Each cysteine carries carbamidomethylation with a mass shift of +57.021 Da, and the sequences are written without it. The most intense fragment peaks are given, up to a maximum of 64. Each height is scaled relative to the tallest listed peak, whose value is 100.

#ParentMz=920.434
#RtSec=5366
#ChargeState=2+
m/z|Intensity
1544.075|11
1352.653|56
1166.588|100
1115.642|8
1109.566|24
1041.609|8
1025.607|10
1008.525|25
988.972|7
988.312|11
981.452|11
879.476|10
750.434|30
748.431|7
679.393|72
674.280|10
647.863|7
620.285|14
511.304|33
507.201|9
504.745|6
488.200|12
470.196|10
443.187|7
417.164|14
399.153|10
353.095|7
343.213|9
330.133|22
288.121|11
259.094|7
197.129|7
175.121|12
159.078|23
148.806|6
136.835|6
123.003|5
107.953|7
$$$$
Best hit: SAEEAWGTEEAPAPAPAR [0.99]
Modifications: none
Monoisotopic mass: 1838.8435 Da
Matched intensity: 76%
From protein: Biogenesis of lysosome-related organelles complex 1 subunit 3 (BLOC1S3, Q6QNY0)
Location: 89-106
Organism: Homo sapiens
Neutral mass: 1838.853 Da
Peak labels:
159.078 → b2
175.121 → y1
259.094 → EE internal
288.121 → b3
330.133 → AEE internal
343.213 → y3
399.153 → b4-H2O
417.164 → b4
470.196 → b5-H2O
488.200 → b5
511.304 → y5
674.280 → b6
679.393 → y7
750.434 → y8
879.476 → y9
1008.525 → y10
1109.566 → y11
1166.588 → y12
1352.653 → y13

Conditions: This one is from Homo sapiens. Sample conditions: method: Q Exactive, LC-MS/MS. Peptide fragmentation: HCD.